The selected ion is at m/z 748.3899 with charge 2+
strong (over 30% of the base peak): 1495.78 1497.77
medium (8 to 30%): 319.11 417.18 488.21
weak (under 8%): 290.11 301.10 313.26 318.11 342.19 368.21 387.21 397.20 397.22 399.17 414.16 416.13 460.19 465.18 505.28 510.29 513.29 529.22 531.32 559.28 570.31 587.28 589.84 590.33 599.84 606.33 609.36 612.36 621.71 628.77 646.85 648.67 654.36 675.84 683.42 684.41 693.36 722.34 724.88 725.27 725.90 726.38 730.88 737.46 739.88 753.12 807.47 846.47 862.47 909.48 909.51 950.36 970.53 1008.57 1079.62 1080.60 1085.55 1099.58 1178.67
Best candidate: [+57.0215]-MEVAVGDKVIYSK, 0.80 or M[+57.0215]EVAVGDKVIYSK, 0.10
Peak annotations under the best match: 318.11 b_2 | 397.20 y_3 | 399.17 b_3-H2O | 417.18 b_3 | 488.21 b_4 | 510.29 y_4 | 587.28 b_5 | 589.84 y_11 2+ | 609.36 y_5 | 654.36 y_12 2+ | 737.46 y_6 | 739.88 parent-NH3 2+ | 909.51 y_8 | 1008.57 y_9 | 1079.62 y_10 | 1099.58 b_10 | 1178.67 y_11 | 1495.78 parent

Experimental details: For digestion, trypsin was used.